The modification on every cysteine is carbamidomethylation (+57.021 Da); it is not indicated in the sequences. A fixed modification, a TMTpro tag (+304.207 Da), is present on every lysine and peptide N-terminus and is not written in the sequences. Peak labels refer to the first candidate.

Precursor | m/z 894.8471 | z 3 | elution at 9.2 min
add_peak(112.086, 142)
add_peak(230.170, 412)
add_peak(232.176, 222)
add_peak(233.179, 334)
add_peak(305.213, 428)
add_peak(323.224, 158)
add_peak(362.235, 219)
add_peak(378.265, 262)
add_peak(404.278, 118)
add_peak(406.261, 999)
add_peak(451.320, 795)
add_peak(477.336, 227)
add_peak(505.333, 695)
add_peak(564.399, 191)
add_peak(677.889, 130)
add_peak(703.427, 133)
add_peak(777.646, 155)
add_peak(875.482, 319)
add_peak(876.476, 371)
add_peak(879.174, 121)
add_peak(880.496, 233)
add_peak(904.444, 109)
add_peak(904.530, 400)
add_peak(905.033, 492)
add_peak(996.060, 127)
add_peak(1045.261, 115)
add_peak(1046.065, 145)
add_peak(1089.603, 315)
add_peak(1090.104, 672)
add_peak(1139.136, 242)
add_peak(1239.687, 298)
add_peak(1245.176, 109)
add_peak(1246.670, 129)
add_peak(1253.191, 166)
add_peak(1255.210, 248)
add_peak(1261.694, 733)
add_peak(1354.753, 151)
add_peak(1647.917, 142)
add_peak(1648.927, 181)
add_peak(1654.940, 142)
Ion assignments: y1 +K = 451.320; y2 +I = 564.399; y10 = 1354.753; y10 2+ = 677.889; y14 2+ = 904.530; y18 2+ = 1089.603; y19 2+ +V = 1139.136; b1 +T = 406.261; b2 +V = 505.333; b4 +PT = 703.427; b6 +GD = 875.482; y9-H2O = 1239.687; a1 = 378.265; a2 = 477.336; Imm-R-NH3 = 112.086; tag ion = 305.213; y14 2+ isotope = 905.033; y18 2+ isotope = 1090.104
Top hit: TVPTGDLALRPGTVSGYEIK
Match probability: 90%
Other contenders: none found
Modified residues: only the fixed ones | Matched intensity: 60% | Measured neutral mass: 2681.519 Da | Order not fixed by the main ion series: P3-T4, G5-D6, L7-R10, P11-E18

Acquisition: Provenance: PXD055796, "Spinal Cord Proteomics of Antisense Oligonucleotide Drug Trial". The sample comes from Homo sapiens. Protease for the digest: trypsin. Instrument and fragmentation method: Orbitrap Astral, HCD.